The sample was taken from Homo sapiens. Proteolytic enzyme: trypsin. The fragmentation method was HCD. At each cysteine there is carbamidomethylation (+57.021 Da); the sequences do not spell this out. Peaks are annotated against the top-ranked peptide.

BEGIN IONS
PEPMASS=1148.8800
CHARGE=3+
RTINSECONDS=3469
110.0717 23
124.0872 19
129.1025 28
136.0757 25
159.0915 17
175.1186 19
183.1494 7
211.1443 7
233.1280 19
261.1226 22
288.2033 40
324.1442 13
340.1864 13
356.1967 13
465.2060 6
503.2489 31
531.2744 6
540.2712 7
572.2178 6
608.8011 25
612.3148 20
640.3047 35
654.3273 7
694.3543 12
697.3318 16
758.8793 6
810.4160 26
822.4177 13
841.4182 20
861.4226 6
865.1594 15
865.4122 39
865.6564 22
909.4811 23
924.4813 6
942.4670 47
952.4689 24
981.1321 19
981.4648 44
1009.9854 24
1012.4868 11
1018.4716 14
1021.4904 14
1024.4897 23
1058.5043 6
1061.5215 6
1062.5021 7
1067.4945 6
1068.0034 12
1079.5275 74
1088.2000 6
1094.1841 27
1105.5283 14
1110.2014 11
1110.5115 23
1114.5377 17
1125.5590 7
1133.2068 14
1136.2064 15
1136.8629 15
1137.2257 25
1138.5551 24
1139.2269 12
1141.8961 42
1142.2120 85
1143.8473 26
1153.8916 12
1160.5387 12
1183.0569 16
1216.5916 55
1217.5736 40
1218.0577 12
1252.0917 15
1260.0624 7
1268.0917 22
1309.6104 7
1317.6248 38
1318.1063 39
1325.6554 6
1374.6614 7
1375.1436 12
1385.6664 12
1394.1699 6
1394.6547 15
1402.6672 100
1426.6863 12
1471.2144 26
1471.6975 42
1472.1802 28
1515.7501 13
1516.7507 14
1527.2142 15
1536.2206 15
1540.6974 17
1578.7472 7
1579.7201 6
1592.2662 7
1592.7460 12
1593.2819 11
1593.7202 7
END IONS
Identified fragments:
- imm(H), 110.0717
- imm(Y), 136.0757
- imm(W), 159.0915
- y1, 175.1186
- int PI-CO, 183.1494
- int PI, 211.1443
- a2, 233.1280
- b2, 261.1226
- y2, 288.2033
- int WH, 324.1442
- int PIE, 340.1864
- b3-H2O, 356.1967
- b4, 503.2489
- y8^2+, 540.2712
- y9^2+, 608.8011
- a5, 612.3148
- b5, 640.3047
- y5, 694.3543
- b6, 697.3318
- b7, 810.4160
- y12^2+, 822.4177
- y6, 841.4182
- b8, 909.4811
- y7, 942.4670
- y14^2+, 952.4689
- y15^2+, 1009.9854
- b17-H2O^2+, 1012.4868
- b17^2+, 1021.4904
- y16-H2O^2+, 1058.5043
- y8-H2O, 1061.5215
- y8-NH3, 1062.5021
- y16^2+, 1067.4945
- y16^2+ isotope, 1068.0034
- y8, 1079.5275
- b18-H2O^2+, 1105.5283
- b18^2+, 1114.5377
- y17^2+, 1160.5387
- b19^2+, 1183.0569
- y9, 1216.5916
- y18^2+, 1217.5736
- y19^2+, 1268.0917
- y20^2+, 1317.6248
- y22-NH3^2+, 1394.1699
- y10, 1402.6672
- y23^2+, 1471.2144
- y11, 1515.7501
- y11 isotope, 1516.7507
- y24-NH3^2+, 1527.2142
- b13, 1540.6974
- b25^2+, 1578.7472
- y25^2+, 1592.2662
Candidate: YPIEHGIVTNWDDMEKIWHHTFYNELR selected as M+1 (0.75); or YPIEHGIVTN(deam)WDDMEKIWHHTFYNELR (0.10)
The extra dalton could be deamidation or an isotope peak.
Neutral mass: 3443.618 Da (M+1 peak)